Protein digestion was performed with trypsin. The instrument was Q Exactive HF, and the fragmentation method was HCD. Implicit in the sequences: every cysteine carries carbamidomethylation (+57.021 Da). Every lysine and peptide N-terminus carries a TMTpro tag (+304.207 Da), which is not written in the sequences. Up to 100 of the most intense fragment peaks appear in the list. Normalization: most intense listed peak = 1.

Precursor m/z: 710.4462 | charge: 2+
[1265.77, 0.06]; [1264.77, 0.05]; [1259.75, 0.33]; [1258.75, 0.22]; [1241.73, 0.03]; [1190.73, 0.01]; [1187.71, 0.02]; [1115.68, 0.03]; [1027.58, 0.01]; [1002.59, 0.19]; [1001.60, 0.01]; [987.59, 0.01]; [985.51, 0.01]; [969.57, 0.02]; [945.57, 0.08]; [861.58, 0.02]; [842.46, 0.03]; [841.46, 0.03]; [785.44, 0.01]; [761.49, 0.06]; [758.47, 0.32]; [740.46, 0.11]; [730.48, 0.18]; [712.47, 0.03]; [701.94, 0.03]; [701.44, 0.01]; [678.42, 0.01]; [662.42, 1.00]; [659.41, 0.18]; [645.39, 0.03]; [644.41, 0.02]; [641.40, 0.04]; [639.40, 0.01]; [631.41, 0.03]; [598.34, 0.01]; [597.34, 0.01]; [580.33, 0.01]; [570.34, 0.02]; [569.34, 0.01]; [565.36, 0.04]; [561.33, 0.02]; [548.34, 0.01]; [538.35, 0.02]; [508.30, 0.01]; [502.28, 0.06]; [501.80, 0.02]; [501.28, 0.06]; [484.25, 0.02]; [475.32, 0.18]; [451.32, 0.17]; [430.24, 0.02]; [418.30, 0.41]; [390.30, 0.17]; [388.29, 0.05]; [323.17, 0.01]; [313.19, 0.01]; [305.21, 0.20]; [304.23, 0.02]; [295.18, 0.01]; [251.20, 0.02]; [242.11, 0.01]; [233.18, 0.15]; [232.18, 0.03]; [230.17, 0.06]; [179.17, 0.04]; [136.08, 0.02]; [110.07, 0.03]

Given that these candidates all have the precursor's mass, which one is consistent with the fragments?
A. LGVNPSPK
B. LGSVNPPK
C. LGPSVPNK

Option C. Ion types: b and y; matched: 7 for A, 7 for B and 12 for C.

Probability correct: 99%
Peak identities: 451.32 [y1]; 565.36 [y2]; 662.42 [y3]; 761.49 [y4]; 945.57 [y6]; 1002.59 [y7]; 501.80 [y7(2+)]; 418.30 [b1]; 475.32 [b2]; 659.41 [b4]; 758.47 [b5]; 969.57 [b7]; 548.34 [y2-17]; 644.41 [y3-18]; 645.39 [y3-17]; 641.40 [b4-18]; 740.46 [b5-18]; 390.30 [a1]; 631.41 [a4]; 730.48 [a5]; 701.44 [precursor-18(2+)]; 701.94 [precursor-17(2+)]; 242.11 [internal-GPS]; 305.21 [tag ion]